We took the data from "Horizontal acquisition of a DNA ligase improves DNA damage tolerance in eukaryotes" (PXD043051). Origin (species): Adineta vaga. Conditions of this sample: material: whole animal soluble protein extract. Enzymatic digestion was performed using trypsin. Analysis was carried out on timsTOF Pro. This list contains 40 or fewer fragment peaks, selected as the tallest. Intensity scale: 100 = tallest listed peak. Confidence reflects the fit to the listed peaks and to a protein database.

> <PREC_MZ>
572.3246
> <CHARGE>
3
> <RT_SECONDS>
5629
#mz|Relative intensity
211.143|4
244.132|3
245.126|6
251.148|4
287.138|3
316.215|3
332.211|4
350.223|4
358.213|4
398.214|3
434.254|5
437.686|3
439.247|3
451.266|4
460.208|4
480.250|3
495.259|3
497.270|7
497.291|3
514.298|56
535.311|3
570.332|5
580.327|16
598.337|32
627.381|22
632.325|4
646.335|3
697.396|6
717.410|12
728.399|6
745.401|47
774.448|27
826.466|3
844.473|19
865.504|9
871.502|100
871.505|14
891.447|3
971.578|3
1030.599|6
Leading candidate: HLVTFFVPFLPLER
Certainty: almost certain, 99%
Modified residues: none; Elemental formula: C86H127N19O18; Theoretical neutral mass: 1713.9606 Da; Bonds covered: 9 of 13; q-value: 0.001; Measured neutral mass: 1713.952 Da; Order not fixed by the main ion series: H1-L2, P11-R14
Labelled peaks: 514.298 y4, 627.381 y5, 774.448 y6, 871.505 y7, 251.148 b2, 350.223 b3, 451.266 b4, 598.337 b5, 745.401 b6, 844.473 b7, 287.138 y2-NH3, 497.270 y4-NH3, 332.211 b3-H2O, 580.327 b5-H2O, 826.466 b7-H2O, 697.396 b12-H2O^2+, 717.410 a6, 211.143 int(LP), 245.126 int(PF), 358.213 int(PFL), 495.259 int(VTFF)